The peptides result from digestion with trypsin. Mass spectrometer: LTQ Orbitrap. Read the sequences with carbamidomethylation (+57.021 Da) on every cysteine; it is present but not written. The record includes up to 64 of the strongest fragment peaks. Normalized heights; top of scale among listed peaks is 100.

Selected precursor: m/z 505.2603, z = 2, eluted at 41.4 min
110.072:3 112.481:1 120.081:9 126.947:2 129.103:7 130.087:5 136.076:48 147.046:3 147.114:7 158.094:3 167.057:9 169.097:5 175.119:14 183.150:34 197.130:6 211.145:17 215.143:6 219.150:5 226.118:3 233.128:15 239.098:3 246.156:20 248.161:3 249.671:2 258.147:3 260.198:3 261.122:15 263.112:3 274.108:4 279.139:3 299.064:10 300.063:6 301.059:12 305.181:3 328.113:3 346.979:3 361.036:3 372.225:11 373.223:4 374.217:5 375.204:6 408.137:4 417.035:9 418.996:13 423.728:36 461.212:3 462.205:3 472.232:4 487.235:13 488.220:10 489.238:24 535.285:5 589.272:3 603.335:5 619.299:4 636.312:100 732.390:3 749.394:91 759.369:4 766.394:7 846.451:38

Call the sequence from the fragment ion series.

The precursor is at m/z 505.2603, its charge is 2+, and its neutral mass is 1008.506 Da.

We read the y series from the C-terminus, starting from water plus a proton (19.018):
y1 175.119: +156.101 = R
y2 246.156: +71.037 = A
y3 375.204: +129.048 = E
y4 489.238: +114.034 = N
y5 636.312: +147.074 = F
y6 749.394: +113.082 = L/I
y7 846.451: +97.057 = P
Interval from the last y ion to the full peptide (MH+): 163.06 = Y

YPLFNEAR, calculated mass 1008.503 Da, is the peptide that was matched. Telling L from I takes more than these masses.

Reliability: 99%
Matched peaks: 175.119 (y1), 246.156 (y2), 375.204 (y3), 489.238 (y4), 636.312 (y5), 749.394 (y6), 846.451 (y7), 423.728 (y7(2+)), 261.122 (b2), 158.094 (y1-NH3), 233.128 (a2), 183.150 (PL-CO internal), 211.145 (PL internal), 120.081 (F immonium), 136.076 (Y immonium)